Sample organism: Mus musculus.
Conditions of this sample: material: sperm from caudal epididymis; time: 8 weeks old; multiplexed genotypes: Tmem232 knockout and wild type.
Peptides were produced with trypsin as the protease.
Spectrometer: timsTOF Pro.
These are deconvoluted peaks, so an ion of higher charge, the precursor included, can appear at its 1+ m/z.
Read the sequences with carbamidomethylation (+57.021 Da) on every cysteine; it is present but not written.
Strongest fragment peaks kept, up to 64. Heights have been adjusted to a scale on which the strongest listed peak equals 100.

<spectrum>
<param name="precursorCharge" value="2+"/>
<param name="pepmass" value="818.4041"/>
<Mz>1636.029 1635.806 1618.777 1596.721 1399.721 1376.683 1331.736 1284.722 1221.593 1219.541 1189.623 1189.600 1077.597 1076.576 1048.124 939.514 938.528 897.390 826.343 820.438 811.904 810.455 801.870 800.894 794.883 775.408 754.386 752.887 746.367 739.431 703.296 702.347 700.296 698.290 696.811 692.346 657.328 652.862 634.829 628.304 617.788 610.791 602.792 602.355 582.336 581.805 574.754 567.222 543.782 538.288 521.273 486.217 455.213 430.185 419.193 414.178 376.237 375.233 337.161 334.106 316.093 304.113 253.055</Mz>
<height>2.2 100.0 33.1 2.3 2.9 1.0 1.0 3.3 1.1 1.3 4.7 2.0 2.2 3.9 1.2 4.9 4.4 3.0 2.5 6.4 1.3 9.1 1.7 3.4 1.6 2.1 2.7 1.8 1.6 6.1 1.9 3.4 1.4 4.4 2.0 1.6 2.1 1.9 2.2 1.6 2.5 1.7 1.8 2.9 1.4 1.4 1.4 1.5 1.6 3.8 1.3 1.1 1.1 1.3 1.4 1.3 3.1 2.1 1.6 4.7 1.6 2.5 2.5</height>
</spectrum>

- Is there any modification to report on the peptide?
  No, there is none to report.

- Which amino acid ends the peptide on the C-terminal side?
  Residue: arginine (R).

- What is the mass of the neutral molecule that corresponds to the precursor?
  The calculation (m/z − 1.00728) × 2 returns 1634.794 Da.

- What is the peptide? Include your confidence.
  {"MSDLNHQAHNLLSR": 0.99}

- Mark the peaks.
  b3-H2O at 316.093; b3 at 334.106; y3 at 375.233; y9 2+ at 538.288; b10 2+ at 574.754; y5 at 602.355; b6 at 698.290; y6 at 739.431; y13 2+ at 752.887; y7 at 810.455; b7 at 826.343; b8 at 897.390; y8 at 938.528; y10 at 1189.623; y12-H2O at 1399.721; precursor at 1635.806

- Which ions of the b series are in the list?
  b3, b6, b7, b8 and b10.